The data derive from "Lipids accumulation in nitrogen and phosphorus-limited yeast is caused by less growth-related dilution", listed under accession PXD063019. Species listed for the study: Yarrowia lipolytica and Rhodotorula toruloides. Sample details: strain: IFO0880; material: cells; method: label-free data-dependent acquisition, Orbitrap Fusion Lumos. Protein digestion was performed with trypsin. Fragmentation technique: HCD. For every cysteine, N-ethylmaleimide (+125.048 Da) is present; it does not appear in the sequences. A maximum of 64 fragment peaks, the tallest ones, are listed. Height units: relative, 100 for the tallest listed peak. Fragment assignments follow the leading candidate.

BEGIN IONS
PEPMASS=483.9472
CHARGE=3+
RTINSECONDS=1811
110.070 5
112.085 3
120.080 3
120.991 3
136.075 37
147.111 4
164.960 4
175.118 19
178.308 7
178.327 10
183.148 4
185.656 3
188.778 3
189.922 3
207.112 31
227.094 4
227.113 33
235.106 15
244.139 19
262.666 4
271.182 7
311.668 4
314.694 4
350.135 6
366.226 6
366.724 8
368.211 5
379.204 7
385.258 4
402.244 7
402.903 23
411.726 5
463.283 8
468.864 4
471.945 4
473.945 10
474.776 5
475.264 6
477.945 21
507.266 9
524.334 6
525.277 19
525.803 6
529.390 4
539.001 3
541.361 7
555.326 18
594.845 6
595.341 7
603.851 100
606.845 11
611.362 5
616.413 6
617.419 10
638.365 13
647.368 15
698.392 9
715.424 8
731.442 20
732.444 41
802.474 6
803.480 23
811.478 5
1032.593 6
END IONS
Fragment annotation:
y1 175.12
y4 541.36
y4(2+) 271.18
y5(2+) 314.69
y6 715.42
y8(2+) 463.28
y10(2+) 555.33
y11(2+) 603.85
y11(3+) 402.90
b2 244.14
b5 525.28
b6(2+) 311.67
b7(2+) 368.21
b8(2+) 411.73
b12(2+) 638.37
y4-17 524.33
y4-17(2+) 262.67
y5-17 611.36
y6-17 698.39
y7-17 811.48
y11-18(2+) 594.85
y11-17(2+) 595.34
b2-17 227.11
b5-18 507.27
prec-18(3+) 477.95
immonium R-17 112.09
Shortlist: {"SRPPSPLSSPIRR": "99%"}
Formula: C62H108N22O18; Theoretical neutral mass: 1448.8212 Da; Explained intensity: 51%; Bonds covered: 8 of 12; Neutral mass: 1448.820 Da